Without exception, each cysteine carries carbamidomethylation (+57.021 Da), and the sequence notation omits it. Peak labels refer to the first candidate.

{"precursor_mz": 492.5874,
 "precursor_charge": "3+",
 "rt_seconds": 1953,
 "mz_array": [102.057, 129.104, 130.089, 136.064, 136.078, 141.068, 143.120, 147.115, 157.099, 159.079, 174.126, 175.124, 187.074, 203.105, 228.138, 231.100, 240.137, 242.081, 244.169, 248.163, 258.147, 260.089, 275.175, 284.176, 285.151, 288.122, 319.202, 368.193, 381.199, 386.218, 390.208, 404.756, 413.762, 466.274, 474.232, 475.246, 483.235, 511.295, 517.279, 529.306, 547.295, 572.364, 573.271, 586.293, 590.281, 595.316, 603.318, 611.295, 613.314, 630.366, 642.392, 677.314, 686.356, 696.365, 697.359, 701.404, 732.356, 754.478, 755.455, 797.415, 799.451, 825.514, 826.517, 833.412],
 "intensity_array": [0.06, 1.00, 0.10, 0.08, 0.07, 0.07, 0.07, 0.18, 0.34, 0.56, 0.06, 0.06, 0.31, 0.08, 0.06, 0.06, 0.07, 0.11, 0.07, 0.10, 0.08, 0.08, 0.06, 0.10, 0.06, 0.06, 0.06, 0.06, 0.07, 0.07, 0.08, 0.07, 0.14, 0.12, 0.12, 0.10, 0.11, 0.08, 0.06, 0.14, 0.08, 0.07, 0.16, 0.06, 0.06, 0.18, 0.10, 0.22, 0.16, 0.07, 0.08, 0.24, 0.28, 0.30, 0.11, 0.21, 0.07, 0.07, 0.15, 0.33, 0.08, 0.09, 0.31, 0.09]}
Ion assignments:
  175.12 y1
  386.22 y3
  590.28 y5
  677.31 y6
  573.27 b5
  686.36 b6
  613.31 y6-CH4SO
Proposed sequence: VSRDDLISGM[Oxidation]NPR
Estimated confidence: probable
Molecular formula: C59H102N20O22S
Intensity explained: 12%
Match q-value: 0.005
Species: Carnobacterium maltaromaticum
Apparently also in the isolation window: KEGLTITEQAEQK (3+, m/z 492.27): y1 147.12, b2 258.15, y2 275.18, b5 529.31, y5 603.32, b6 642.39, y7 833.41

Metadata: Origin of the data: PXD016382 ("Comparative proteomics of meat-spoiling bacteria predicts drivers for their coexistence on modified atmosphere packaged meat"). Protease used: trypsin. Mass spectrometer: Q Exactive HF-X. Fragmentation method: HCD.